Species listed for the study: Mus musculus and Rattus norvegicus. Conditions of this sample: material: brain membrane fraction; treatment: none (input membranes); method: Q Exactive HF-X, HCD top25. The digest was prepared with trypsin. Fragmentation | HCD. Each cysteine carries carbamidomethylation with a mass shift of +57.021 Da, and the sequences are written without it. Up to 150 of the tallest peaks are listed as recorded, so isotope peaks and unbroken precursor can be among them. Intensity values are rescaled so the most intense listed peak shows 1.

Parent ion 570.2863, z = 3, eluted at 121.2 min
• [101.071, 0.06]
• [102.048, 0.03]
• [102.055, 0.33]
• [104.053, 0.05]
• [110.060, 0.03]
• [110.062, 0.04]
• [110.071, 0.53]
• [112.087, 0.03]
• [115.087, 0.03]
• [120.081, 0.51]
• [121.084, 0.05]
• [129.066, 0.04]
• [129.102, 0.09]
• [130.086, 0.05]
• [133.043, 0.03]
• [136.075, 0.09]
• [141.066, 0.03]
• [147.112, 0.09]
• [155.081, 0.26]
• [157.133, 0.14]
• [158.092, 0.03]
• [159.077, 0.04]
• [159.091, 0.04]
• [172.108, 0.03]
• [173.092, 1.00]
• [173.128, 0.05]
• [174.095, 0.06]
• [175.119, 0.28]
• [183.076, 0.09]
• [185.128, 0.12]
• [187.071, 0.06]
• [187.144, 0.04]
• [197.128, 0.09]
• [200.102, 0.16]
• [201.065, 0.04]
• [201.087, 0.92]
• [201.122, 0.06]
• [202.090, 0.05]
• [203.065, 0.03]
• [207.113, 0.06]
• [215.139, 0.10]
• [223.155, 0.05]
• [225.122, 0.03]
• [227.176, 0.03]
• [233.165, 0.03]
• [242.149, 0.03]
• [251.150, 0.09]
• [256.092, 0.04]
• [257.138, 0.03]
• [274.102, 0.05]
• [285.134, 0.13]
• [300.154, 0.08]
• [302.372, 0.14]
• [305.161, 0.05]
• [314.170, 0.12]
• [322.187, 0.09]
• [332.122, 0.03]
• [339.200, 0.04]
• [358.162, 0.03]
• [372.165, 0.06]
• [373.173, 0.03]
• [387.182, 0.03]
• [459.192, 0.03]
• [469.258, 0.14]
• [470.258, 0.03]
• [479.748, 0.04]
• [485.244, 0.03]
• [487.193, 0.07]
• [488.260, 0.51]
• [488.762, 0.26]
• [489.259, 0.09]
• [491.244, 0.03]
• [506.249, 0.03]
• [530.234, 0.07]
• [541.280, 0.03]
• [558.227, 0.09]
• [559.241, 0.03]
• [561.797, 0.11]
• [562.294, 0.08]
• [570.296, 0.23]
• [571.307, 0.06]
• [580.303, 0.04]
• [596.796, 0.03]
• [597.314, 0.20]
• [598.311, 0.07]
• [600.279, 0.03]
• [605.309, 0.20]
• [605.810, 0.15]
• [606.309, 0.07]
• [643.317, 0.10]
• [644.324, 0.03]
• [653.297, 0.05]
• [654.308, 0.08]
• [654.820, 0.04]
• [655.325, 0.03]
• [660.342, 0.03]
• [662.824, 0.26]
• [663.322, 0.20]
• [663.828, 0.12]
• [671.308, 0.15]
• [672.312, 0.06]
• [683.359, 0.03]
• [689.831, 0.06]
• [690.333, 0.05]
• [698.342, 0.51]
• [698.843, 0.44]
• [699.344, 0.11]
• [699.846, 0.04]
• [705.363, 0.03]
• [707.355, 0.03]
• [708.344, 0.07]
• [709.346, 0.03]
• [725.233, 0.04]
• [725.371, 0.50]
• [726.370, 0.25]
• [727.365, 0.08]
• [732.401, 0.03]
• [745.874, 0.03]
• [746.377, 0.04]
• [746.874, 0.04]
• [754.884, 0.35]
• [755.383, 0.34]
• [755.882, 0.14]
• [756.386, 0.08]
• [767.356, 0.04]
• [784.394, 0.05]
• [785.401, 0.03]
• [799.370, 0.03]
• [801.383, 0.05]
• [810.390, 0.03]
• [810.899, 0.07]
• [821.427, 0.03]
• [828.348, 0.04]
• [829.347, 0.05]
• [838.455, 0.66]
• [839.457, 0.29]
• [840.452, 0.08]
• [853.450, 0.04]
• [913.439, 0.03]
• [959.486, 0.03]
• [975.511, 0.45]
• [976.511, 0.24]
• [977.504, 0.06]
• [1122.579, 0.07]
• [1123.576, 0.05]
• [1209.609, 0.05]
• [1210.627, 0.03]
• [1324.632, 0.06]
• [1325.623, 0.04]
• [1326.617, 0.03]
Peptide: AQ(deam)LADSFHLQQFFR, probability 40%; else anything else, probability 60%
Neutral mass: 1707.837 Da
Assigned peaks: 175.119 (y1); 322.187 (y2); 469.258 (y3); 597.314 (y4); 725.371 (y5); 838.455 (y6); 975.511 (y7); 488.260 (y7^2); 1122.579 (y8); 561.797 (y8^2); 1209.609 (y9); 605.309 (y9^2); 1324.632 (y10); 662.824 (y10^2); 698.342 (y11^2); 754.884 (y12^2); 201.087 (b2); 314.170 (b3); 158.092 (y1-17); 305.161 (y2-17); 708.344 (y5-17); 821.427 (y6-17); 479.748 (y7-17^2); 596.796 (y9-17^2); 654.308 (y10-17^2); 689.831 (y11-17^2); 745.874 (y12-18^2); 746.377 (y12-17^2); 810.899 (y13-17^2); 183.076 (b2-18); 173.092 (a2); 157.133 (internal-LA-28); 159.077 (internal-AD-28); 185.128 (internal-LA); 187.071 (internal-AD); 203.065 (internal-DS); 223.155 (internal-HL-28); 242.149 (internal-LQ); 251.150 (internal-HL); 256.092 (internal-ADS-18); 257.138 (internal-FH-28); 274.102 (internal-ADS); 285.134 (internal-FH); 300.154 (internal-LAD); 372.165 (internal-SFH); 387.182 (internal-LADS); 485.244 (internal-SFHL); 487.193 (internal-DSFH); 101.071 (Q immonium); 110.071 (H immonium); 112.087 (R-17 immonium); 120.081 (F immonium); 121.084 (F immonium+i); 174.095 (a2+i); 202.090 (b2+i); 373.173 (internal-SFH+i); 470.258 (y3+i); 488.762 (y7^2+i); 489.259 (y7^2+2i); 562.294 (y8^2+i); 598.311 (y4+i); 605.810 (y9^2+i); 606.309 (y9^2+2i); 654.820 (y10-17^2+i); 655.325 (y10-17^2+2i); 663.322 (y10^2+i); 663.828 (y10^2+2i); 690.333 (y11-17^2+i); 698.843 (y11^2+i); 699.344 (y11^2+2i); 699.846 (y11^2+3i); 709.346 (y5-17+i); 726.370 (y5+i); 727.365 (y5+2i); 746.874 (y12-17^2+i); 755.383 (y12^2+i); 755.882 (y12^2+2i); 756.386 (y12^2+3i); 839.457 (y6+i); 840.452 (y6+2i); 976.511 (y7+i); 977.504 (y7+2i); 1123.576 (y8+i); 1210.627 (y9+i); 1325.623 (y10+i); 1326.617 (y10+2i)